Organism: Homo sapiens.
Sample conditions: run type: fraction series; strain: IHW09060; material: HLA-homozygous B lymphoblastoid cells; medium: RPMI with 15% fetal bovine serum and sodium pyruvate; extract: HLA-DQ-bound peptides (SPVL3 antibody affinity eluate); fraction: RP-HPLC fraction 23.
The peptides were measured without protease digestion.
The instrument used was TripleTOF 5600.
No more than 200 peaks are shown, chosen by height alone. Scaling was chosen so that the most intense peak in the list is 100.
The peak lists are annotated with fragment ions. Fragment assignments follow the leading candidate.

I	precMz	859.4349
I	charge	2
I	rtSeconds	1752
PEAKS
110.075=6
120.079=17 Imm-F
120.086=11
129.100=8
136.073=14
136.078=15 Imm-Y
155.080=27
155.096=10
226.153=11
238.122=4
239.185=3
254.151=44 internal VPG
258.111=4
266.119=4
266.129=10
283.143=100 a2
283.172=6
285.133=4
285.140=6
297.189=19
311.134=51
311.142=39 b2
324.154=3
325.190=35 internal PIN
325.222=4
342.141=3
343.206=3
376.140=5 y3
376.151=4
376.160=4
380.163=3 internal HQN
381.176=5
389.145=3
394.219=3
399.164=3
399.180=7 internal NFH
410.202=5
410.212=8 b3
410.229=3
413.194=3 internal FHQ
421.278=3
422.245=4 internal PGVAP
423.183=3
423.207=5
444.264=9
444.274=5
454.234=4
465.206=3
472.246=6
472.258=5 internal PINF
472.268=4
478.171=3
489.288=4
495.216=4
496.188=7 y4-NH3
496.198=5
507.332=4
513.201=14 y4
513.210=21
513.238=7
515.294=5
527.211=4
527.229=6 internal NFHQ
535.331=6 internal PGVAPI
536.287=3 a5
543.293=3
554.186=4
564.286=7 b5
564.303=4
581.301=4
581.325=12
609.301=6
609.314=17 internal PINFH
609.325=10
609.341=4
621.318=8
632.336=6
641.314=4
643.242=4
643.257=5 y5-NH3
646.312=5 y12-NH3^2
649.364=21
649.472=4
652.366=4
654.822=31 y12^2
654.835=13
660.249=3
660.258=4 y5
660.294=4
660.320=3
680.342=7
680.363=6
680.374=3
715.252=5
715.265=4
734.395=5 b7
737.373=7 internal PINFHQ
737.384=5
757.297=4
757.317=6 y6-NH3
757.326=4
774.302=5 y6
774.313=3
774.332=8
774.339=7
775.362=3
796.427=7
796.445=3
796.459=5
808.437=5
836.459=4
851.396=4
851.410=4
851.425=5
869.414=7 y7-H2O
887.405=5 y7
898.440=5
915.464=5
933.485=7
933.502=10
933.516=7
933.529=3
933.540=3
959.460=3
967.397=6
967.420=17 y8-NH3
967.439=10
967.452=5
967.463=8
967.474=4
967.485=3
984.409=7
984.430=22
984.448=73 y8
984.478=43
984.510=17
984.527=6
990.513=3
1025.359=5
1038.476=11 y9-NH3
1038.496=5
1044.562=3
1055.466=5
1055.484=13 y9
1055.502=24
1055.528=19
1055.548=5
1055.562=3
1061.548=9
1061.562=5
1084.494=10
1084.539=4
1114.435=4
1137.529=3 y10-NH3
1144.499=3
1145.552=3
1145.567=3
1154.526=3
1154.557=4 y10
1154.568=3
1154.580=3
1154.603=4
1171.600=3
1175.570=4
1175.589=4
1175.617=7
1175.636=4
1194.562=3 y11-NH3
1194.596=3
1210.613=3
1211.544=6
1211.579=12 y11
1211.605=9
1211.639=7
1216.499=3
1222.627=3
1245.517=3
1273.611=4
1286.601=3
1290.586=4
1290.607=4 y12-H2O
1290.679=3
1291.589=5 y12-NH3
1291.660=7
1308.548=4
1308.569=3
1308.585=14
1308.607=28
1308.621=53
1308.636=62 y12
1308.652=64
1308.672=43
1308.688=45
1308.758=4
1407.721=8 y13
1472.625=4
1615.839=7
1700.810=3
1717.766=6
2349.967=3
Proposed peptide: FYVPGVAPINFHQND (firm)
Mods: none; Matched intensity: 34%; Backbone bonds with an ion: 11 of 14; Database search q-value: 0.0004; Protein match: Transmembrane 9 superfamily member 4 (TM9SF4, Q92544); Location: 24-38; Observed mass: 1716.855 Da; Order not fixed by the main ion series: F1-Y2, Q13-D15